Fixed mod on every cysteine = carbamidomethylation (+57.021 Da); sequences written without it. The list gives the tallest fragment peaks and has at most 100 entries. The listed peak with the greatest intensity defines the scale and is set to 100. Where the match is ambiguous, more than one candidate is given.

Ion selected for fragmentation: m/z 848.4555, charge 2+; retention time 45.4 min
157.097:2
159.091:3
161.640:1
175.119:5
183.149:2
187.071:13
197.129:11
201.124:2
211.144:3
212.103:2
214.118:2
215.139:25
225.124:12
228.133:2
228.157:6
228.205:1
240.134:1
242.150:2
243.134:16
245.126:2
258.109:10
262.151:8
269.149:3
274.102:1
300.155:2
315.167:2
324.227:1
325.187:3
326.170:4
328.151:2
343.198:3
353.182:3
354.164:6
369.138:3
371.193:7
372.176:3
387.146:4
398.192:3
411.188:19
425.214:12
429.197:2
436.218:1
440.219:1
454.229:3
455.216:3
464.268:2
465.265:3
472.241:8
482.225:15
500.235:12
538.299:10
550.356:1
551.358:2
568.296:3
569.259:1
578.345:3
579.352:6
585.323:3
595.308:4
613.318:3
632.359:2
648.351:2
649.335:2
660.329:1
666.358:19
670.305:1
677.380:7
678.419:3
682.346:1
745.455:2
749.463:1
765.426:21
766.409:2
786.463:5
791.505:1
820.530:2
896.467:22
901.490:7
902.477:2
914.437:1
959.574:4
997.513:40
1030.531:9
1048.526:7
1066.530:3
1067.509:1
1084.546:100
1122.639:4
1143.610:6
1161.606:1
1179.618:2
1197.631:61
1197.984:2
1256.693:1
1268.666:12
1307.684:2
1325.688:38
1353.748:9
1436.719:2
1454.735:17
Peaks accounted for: y12 (1353.75) | y9 (1030.53) | y12++ (677.38) | y8 (901.49) | y10 (1143.61) | y7 (786.46) | y1 (175.12) | immonium W (159.09) | b3 (214.12) | b2 (157.10) | y11 (1256.69) | b5 (440.22)
Peptide candidates:
#1 GVGEPLLEN[Deamidated]GLGVWVR | 0.75
Neutral mass: 1694.896 Da

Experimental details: The biological material was derived from Equus caballus. Paired proteomic comparison of seminal plasma and spermatozoa fractions obtained from the same ejaculates of adult stallions. The aim is to compare abundance-based functional specialization between the two semen compartments. Protease: trypsin. Data were collected with HCD fragmentation on Q Exactive HF.